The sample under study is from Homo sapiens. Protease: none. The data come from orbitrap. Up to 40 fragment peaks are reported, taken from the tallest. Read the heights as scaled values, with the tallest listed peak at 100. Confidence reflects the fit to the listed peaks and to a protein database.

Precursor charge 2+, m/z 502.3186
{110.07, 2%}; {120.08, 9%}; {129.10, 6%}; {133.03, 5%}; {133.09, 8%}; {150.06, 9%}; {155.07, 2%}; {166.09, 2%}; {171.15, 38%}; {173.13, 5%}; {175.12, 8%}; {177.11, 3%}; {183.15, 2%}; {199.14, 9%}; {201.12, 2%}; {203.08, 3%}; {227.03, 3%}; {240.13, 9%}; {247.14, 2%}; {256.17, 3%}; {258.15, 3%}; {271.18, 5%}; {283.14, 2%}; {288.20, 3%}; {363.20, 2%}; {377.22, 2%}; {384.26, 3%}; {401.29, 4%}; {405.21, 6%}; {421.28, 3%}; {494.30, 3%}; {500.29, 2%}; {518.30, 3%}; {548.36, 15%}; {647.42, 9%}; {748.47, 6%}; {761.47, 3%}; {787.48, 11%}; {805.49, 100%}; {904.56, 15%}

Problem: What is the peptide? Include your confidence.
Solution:
#1 VVGTVFIIR (prob. 99%)

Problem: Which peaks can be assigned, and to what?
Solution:
ion	m/z
immonium F	120.08
a2+	171.15
int TV-CO	173.13
y1+	175.12
b2+	199.14
int TV	201.12
int VGT-H2O	240.13
int VF	247.14
b3+	256.17
int VGT	258.15
y2-NH3+	271.18
y2+	288.20
y3-NH3+	384.26
y3+	401.29
int GTVF	405.21
y4+	548.36
y5+	647.42
y6+	748.47
y7-H2O+	787.48
y7+	805.49
y8+	904.56